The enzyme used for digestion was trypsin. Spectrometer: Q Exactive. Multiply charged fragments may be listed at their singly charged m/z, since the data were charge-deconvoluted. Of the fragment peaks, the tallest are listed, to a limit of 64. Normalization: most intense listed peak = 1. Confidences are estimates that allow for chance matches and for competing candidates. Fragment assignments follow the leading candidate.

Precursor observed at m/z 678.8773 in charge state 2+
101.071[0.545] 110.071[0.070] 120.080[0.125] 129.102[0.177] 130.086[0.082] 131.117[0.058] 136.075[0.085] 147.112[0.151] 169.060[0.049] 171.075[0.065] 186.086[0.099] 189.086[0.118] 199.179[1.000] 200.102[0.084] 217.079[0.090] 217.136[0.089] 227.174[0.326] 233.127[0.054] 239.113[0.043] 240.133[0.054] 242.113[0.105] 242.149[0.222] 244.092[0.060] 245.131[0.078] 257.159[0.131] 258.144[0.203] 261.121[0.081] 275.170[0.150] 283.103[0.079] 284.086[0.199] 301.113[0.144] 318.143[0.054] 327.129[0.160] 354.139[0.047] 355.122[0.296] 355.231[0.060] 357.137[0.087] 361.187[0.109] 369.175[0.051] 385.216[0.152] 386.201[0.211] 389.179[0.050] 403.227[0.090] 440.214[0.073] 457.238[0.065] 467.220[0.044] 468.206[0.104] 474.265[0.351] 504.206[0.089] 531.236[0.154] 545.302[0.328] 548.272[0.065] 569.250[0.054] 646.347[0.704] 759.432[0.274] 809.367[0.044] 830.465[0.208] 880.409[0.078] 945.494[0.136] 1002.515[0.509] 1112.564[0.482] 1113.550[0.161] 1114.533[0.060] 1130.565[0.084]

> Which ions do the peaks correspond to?
199.179 a(2) | 646.347 y(6) | 101.071 immonium Q | 1002.515 y(10) | 1112.564 y(11)-H2O | 474.265 y(4) | 545.302 y(5) | 227.174 b(2) | 759.432 y(7) | 242.149 int(LQ) | 386.201 y(3)-NH3 | 830.465 y(8) | 258.144 y(2)-NH3 | 129.102 y(1)-H2O | 1113.550 y(11)-NH3 | 385.216 y(3)-H2O | 147.112 y(1) | 275.170 y(2) | 301.113 int(QGD) | 945.494 y(9) | 257.159 y(2)-H2O | 186.086 int(QG) | 403.227 y(3) | 1130.565 y(11) | 200.102 int(AQ) | 130.086 y(1)-NH3 | 457.238 y(4)-NH3 | 244.092 int(GDA) | 355.231 b(3)

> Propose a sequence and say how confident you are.
LLQGDALTAAQQK (confidence 0.99)

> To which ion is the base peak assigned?
Assignment for m/z 199.179: a(2), i.e. the first 2 residues (LL), charge 1+, minus CO.

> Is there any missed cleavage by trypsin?
There are none.

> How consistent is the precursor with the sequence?
m/z (calc) = 678.8777; error = -0.6 ppm.

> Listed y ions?
y1, y2, y3, y4, y5, y6, y7, y8, y9, y10 and y11.